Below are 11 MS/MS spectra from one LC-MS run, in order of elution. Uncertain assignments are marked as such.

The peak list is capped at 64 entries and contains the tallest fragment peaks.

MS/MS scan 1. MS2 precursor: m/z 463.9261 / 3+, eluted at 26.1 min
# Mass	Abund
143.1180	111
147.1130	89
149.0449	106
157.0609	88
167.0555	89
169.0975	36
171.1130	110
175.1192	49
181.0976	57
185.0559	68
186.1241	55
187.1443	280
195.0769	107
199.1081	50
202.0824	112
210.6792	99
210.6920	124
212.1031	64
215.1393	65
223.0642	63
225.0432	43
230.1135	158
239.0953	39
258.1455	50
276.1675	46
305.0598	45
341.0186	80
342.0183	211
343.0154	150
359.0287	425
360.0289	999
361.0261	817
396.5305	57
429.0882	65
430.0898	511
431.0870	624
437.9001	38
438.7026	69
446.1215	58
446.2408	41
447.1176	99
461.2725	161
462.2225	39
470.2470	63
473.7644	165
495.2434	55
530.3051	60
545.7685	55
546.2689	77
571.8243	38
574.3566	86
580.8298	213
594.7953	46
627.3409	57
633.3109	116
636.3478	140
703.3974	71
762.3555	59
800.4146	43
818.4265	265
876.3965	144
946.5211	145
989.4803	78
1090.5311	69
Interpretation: TQTLKDELK(+57.02)EK
Probability correct: 0.75
Close rivals: something unlisted - 0.25
Assigned peaks:
818.4265 → y(6)
580.8298 → y(9)^2+
473.7644 → y(7)^2+
461.2725 → y(3)
230.1135 → b(2)
946.5211 → y(7)
636.3478 → y(10)-17^2+
147.1130 → y(1)
574.3566 → y(4)
703.3974 → y(5)
212.1031 → b(2)-18
530.3051 → y(8)^2+
258.1455 → y(2)-18
800.4146 → y(6)-18
571.8243 → y(9)-18^2+

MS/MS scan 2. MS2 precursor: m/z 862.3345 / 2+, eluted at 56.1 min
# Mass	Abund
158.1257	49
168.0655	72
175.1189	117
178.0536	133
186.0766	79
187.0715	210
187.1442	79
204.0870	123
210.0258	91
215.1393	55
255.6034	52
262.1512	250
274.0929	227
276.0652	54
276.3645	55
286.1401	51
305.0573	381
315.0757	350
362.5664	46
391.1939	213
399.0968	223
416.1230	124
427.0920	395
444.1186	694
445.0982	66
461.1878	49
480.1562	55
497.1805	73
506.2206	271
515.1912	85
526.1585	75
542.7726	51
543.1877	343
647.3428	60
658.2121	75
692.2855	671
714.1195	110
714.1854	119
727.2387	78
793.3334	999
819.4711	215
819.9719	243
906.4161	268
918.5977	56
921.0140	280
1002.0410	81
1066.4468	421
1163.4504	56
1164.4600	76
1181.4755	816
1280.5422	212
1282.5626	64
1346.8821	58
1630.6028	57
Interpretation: C(+57.02)N(-17.03)GEVDC(+57.02)ITGEDESR
Probability correct: 0.70
Close rivals: something unlisted - 0.30
Assigned peaks:
793.3334 → y(7)
1181.4755 → y(10)
444.1186 → b(4)
692.2855 → y(6)
1066.4468 → y(9)
427.0920 → b(4)-17
315.0757 → b(3)
543.1877 → b(5)
506.2206 → y(4)
906.4161 → y(8)
262.1512 → y(2)
391.1939 → y(3)
1280.5422 → y(11)
187.0715 → internal GE
416.1230 → a(4)
175.1189 → y(1)
515.1912 → a(5)
187.1442 → internal IT-28
658.2121 → b(6)
526.1585 → b(5)-17
215.1393 → internal IT
276.0652 → internal DC(+57.02)
286.1401 → internal GEV

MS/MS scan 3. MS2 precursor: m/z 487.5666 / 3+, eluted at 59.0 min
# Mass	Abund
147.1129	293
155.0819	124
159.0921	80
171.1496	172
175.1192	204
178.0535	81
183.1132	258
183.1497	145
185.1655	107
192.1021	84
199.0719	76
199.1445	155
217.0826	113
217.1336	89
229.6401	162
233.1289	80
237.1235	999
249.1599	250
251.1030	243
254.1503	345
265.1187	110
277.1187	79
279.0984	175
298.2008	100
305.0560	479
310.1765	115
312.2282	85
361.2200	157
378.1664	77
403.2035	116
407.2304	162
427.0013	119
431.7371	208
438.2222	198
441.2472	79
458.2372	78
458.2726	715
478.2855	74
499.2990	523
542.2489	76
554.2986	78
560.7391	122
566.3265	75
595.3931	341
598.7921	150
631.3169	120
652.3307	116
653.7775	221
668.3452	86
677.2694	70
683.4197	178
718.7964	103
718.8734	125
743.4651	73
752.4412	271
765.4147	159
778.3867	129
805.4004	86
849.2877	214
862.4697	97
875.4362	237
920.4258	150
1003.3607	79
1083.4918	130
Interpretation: TYIYDHNFPYK
Probability correct: 0.99
Source protein: Phosphatidylcholine-sterol acyltransferase (Lcat, P16301)
Peptide ends: one end was not made by the enzyme
Stretches of unproven order: T1-Y2
Assigned peaks:
237.1235 → a(2)
147.1129 → y(1)
407.2304 → y(3)
598.7921 → y(9)^2+
920.4258 → y(7)
1083.4918 → y(8)
403.2035 → y(6)^2+
310.1765 → y(2)
265.1187 → b(2)
668.3452 → y(5)
805.4004 → y(6)
554.2986 → y(4)
542.2489 → y(8)^2+

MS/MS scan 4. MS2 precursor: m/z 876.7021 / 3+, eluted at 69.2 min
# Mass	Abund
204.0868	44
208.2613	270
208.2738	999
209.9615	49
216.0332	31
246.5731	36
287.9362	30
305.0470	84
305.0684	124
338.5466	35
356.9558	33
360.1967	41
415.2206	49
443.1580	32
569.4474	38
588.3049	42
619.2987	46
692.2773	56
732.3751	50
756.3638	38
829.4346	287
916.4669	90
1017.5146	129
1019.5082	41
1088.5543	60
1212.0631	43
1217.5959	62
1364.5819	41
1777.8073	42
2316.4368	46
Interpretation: MSC(+57.02)VDVNEC(+57.02)DEAEATSPLC(+57.02)VNAR isolated at M+1
Probability correct: 0.90
Source protein: Latent-transforming growth factor beta-binding protein 4 (Ltbp4, Q8K4G1)
Stretches of unproven order: M1-V6, N7-A12, C19-V20, N21-R23
Assigned peaks:
829.4346 → y(7)
1017.5146 → y(9)
916.4669 → y(8)
1217.5959 → y(11)
1088.5543 → y(10)
692.2773 → b(6)
732.3751 → y(6)
415.2206 → y(7)^2+
619.2987 → y(5)
360.1967 → y(3)

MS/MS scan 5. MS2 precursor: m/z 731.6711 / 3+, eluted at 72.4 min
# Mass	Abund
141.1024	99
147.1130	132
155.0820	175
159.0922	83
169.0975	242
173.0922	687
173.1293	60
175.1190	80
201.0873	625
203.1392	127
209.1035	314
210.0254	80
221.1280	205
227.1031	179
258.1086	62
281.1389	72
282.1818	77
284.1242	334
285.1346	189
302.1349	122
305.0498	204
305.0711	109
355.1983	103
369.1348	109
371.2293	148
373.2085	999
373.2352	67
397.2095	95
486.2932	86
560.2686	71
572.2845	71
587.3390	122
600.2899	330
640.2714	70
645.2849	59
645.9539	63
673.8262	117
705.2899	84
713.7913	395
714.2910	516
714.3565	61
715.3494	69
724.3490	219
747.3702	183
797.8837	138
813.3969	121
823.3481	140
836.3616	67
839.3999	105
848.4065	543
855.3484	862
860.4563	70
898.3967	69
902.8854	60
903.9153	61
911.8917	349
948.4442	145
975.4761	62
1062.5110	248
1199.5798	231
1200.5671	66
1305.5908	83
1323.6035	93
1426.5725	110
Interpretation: AHC(+57.02)LSEVEHDTM(+15.99)PADLPAIA
Probability correct: 0.90
Source protein: Albumin (Alb, P07724)
Peptide ends: one end was not made by the enzyme
Stretches of unproven order: A1-H2, L4-T11, P13-D15, P17-A18, I19-A20
Assigned peaks:
855.3484 → b(15)^2+
714.2910 → b(12)^2+ isotope
713.7913 → b(12)^2+
911.8917 → b(16)^2+
284.1242 → internal PAD
209.1035 → b(2)
371.2293 → y(4)
203.1392 → y(2)
1426.5725 → b(12)
369.1348 → b(3)
397.2095 → internal PADL
282.1818 → internal LPA
640.2714 → b(11)^2+
902.8854 → b(16)-18^2+

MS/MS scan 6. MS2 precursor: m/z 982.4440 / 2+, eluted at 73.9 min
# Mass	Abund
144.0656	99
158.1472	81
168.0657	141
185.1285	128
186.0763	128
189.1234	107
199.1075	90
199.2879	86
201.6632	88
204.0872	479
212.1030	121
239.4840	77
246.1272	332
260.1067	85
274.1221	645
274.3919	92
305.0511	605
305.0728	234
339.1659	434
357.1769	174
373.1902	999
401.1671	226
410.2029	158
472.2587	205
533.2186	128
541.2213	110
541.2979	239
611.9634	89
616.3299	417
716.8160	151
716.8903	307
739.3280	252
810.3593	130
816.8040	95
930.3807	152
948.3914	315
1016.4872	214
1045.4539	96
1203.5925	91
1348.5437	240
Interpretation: C(+57.02)LVVC(+57.02)DSNPTSDPTGTALG
Probability correct: 0.90
Source protein: Cerebellin-1 (Cbln1, Q9R171)
Peptide ends: one end was not made by the enzyme
Stretches of unproven order: C1-L2, C5-N8, P9-D12, P13-A17, L18-G19
Assigned peaks:
373.1902 → b(3)
274.1221 → b(2)
616.3299 → y(7)
246.1272 → a(2)
948.3914 → b(8)
1348.5437 → b(12)
541.2979 → internal PTGTAL
401.1671 → internal PTSD
1016.4872 → y(11)
472.2587 → b(4)
357.1769 → internal PTGT
930.3807 → b(8)-18
185.1285 → internal AL
212.1030 → internal NP
189.1234 → y(2)
199.1075 → internal PT
260.1067 → internal VC(+57.02)

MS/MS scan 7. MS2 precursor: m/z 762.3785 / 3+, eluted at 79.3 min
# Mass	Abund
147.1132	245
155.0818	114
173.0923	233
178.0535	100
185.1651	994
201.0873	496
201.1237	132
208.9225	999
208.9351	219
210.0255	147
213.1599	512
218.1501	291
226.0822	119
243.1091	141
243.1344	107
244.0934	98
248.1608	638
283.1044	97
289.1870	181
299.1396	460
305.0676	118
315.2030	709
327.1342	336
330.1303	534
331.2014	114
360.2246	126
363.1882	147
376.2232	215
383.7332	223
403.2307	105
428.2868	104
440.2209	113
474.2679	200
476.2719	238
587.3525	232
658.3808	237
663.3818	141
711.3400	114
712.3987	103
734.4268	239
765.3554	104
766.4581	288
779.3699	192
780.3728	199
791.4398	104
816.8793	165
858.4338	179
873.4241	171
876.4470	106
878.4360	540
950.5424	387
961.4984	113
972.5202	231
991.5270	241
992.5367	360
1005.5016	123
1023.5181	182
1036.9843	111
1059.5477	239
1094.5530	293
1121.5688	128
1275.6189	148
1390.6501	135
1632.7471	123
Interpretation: LVYYINQDSESPYHVLDTK isolated at M+1
Probability correct: 0.99
Source protein: Disintegrin and metalloproteinase domain-containing protein 23 (Adam23, Q9R1V7)
Stretches of unproven order: L1-V2, N6-Q7, S9-E10, P12-Y13, H14-V15
Assigned peaks:
185.1651 → a(2)
248.1608 → y(2)
213.1599 → b(2)
147.1132 → y(1)
1059.5477 → y(9)
476.2719 → y(4)
173.0923 → y(3)-18^2+
972.5202 → y(8)
376.2232 → b(3)
858.4338 → y(7)-17
873.4241 → y(15)^2+
816.8793 → y(14)^2+
1275.6189 → y(11)
363.1882 → y(3)
1390.6501 → y(12)
1632.7471 → y(14)
440.2209 → internal YYI
712.3987 → y(6)

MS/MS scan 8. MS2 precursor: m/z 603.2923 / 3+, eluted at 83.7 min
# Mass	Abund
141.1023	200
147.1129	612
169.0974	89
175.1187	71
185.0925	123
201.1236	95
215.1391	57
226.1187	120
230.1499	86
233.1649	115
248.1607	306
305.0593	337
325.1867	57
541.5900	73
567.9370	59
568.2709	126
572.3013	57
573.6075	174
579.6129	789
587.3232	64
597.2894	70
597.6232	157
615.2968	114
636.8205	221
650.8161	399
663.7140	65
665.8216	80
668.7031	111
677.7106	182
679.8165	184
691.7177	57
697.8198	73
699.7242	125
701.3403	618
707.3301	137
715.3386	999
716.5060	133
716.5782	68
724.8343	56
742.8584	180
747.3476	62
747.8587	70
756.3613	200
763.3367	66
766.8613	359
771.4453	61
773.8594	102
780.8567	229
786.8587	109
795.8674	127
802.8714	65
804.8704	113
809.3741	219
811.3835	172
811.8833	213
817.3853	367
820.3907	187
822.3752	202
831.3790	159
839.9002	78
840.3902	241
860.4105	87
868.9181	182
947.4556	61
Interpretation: unknown

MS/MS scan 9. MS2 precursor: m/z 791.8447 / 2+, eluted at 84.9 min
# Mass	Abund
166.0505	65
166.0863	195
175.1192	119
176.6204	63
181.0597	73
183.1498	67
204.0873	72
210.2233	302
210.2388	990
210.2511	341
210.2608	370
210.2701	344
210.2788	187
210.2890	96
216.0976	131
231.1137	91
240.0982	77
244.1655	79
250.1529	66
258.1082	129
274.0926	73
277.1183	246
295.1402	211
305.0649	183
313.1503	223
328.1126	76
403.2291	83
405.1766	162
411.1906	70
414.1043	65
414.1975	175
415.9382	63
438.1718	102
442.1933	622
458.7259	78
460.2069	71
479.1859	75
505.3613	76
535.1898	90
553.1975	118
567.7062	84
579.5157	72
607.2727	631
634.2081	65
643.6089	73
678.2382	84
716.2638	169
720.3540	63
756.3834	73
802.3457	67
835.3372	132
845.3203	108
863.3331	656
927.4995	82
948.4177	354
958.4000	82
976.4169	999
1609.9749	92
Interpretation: HGAGDDYFIPSQEF
Probability correct: 0.90
Source protein: SPARC-like protein 1 (Sparcl1, P70663)
Peptide ends: one end was not made by the enzyme
Stretches of unproven order: H1-D5, P10-E13
Assigned peaks:
976.4169 → b(9)
863.3331 → b(8)
607.2727 → y(5)
442.1933 → internal PSQE
948.4177 → a(9)
277.1183 → y(2)-18
313.1503 → internal PSQ
295.1402 → internal PSQ-18
166.0863 → y(1)
716.2638 → b(7)
405.1766 → y(3)-18
835.3372 → a(8)
553.1975 → b(6)
845.3203 → b(8)-18
438.1718 → b(5)
535.1898 → b(6)-18
958.4000 → b(9)-18
720.3540 → y(6)

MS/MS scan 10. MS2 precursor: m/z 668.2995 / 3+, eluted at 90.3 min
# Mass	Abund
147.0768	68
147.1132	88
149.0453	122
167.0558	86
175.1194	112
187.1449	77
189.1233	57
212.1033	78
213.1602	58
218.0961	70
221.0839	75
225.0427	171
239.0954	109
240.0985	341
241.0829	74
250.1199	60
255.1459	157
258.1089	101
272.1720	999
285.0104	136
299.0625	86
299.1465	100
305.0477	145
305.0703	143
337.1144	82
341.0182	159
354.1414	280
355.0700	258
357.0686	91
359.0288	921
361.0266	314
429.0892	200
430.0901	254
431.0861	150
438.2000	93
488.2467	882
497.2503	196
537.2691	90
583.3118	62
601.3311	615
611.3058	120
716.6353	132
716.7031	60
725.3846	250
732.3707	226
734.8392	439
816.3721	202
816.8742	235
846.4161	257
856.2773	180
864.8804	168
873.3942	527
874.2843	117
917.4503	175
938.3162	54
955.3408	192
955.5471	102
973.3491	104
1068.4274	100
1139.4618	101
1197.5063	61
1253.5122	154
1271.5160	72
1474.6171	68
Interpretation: EQNYSDDVLANMISEPR with a sodium ion in place of a proton (+21.982 Da); the site is not settled
Probability correct: 0.90
Source protein: Amyloid-beta precursor protein (App, P12023)
Assigned peaks:
272.1720 → y(2)
488.2467 → y(4)
601.3311 → y(5)
873.3942 → y(15)^2+
734.8392 → y(13)^2+
240.0985 → b(2)-18
354.1414 → b(3)-18
846.4161 → y(7)
816.8742 → y(14)^2+ isotope
732.3707 → y(6)
816.3721 → y(14)^2+
955.3408 → b(8)-18
856.2773 → b(7)-18
917.4503 → y(8)
864.8804 → y(15)-17^2+
255.1459 → y(2)-17
1253.5122 → b(11)-18
874.2843 → b(7)
175.1194 → y(1)
973.3491 → b(8)
1139.4618 → b(10)-18
258.1089 → b(2)
1068.4274 → b(9)-18
241.0829 → b(2)-17
1271.5160 → b(11)
213.1602 → internal VL

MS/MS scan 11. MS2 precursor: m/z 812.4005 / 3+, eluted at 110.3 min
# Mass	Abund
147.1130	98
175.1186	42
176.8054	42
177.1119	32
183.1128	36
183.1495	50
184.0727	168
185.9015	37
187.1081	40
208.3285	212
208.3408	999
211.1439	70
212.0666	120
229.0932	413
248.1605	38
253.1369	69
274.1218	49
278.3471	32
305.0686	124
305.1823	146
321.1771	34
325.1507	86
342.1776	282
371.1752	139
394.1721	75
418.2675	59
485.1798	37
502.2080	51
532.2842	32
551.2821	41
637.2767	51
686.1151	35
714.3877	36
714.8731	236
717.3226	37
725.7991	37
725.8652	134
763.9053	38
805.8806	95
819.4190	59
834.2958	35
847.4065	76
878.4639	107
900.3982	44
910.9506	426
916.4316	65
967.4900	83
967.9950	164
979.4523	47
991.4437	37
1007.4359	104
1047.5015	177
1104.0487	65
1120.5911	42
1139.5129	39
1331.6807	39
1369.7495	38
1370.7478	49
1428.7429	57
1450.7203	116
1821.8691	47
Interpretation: unknown

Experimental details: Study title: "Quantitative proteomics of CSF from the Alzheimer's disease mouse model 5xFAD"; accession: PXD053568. Material from Mus musculus was analysed. Sample details: material: cerebrospinal fluid. Digested with trypsin. The measurements used Q Exactive HF as the mass spectrometer and HCD for fragmentation.